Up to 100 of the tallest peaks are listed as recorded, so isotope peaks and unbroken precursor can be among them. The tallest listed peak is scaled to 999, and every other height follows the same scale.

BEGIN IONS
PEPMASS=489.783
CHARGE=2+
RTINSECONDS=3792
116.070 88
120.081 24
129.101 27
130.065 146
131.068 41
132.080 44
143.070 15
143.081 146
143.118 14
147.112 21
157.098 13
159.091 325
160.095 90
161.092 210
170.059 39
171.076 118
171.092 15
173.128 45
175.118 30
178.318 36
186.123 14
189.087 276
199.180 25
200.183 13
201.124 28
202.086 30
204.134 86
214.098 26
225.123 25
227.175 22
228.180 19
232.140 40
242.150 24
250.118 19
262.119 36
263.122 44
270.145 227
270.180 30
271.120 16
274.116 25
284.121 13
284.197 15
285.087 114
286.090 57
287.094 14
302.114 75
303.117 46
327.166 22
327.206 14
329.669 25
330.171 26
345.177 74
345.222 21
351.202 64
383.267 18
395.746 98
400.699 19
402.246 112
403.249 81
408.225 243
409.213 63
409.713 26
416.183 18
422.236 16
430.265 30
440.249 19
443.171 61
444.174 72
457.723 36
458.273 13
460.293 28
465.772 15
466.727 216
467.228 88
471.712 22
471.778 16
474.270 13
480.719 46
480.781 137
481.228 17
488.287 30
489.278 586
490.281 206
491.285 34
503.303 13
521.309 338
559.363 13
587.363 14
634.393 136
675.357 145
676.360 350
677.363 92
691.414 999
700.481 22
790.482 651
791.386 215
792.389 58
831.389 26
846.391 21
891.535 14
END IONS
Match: STVGILGFGK
Estimated confidence: almost certain, 99%
Close rivals: none close
Modified residues: none
Elemental formula: C45H75N11O13
Share of listed intensity explained: 47%
Neutral mass: 977.551 Da
Order taken from the database: none
Annotated peaks:
- imm. F, 120.081
- y1-H2O, 129.101
- y1, 147.112
- internal VG, 157.098
- a2, 161.092
- b2-H2O, 171.076
- internal TV-CO, 173.128
- y2-H2O, 186.123
- b2, 189.087
- internal IL-CO, 199.180
- internal TV, 201.124
- y2, 204.134
- internal IL, 227.175
- internal GFG, 262.119
- b3-H2O, 270.145
- internal VGI, 270.180
- internal GIL, 284.197
- b4-H2O, 327.166
- b4, 345.177
- y3, 351.202
- internal VGIL, 383.267
- y8(2+), 395.746
- y4, 408.225
- b5-H2O, 440.249
- precursor-H2O(2+), 480.781
- y5, 521.309
- y6, 634.393
- y7, 691.414
- y8, 790.482
- y9, 891.535
Probably mixed in: WDWSGLGR/2 at m/z 488.73, with y1 175.118, y2 232.140, b2 302.114, y3 345.222, y4 402.246, y5 489.278, y6 675.357

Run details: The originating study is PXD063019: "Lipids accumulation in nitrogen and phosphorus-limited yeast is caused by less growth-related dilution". The study covers Yarrowia lipolytica and Rhodotorula toruloides. Recorded for this sample: strain: IFO0880; material: cells; method: label-free data-dependent acquisition, Orbitrap Fusion Lumos. The protease here was trypsin. Which fragmentation method? HCD.